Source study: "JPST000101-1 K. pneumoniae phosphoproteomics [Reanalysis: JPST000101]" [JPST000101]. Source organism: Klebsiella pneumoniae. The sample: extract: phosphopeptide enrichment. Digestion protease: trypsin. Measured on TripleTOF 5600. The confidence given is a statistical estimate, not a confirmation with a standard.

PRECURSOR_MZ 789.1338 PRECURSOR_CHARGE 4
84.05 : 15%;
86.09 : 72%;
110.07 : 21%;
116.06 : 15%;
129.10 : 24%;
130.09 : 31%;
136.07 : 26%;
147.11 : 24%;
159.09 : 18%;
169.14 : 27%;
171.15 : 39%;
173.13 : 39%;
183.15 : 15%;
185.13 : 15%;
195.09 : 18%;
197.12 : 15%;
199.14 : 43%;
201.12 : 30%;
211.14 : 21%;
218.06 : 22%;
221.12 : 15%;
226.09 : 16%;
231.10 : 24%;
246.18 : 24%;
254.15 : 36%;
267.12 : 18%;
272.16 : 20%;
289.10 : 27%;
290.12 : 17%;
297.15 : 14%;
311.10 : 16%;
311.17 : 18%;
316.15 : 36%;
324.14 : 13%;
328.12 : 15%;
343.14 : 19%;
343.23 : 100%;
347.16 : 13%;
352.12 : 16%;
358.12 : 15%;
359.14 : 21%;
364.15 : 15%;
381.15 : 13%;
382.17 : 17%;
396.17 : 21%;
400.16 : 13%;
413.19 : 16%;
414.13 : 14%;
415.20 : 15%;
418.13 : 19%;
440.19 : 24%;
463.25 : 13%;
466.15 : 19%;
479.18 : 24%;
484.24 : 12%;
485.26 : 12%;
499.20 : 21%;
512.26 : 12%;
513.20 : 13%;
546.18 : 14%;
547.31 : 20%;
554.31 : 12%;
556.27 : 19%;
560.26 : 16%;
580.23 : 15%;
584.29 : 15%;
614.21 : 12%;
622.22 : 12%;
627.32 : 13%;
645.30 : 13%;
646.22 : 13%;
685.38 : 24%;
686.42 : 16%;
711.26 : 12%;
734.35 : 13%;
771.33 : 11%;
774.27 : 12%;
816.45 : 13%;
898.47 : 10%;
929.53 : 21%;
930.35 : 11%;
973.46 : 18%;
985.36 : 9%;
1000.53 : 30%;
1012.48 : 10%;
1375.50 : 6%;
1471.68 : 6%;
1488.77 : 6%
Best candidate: VVSEITESNGSSSMASVC(+57.02)GASLALMDAGVPVK - 90%
Modified residues: carbamidomethylation on C18; Mass error: +0.7 ppm; Explained intensity: 30%; Cleavages seen: 8 of 31; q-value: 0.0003; Organism: Klebsiella pneumoniae
Peak annotations: 86.09 [Imm-L/I]; 129.10 [y1-H2O]; 130.09 [y1-NH3]; 147.11 [y1]; 171.15 [a2]; 199.14 [b2]; 246.18 [y2]; 254.15 [int GVP]; 272.16 [int ASL]; 290.12 [int SMA]; 343.23 [y3]; 685.38 [y7]; 929.53 [y9]; 1000.53 [y10]; 1488.77 [y15]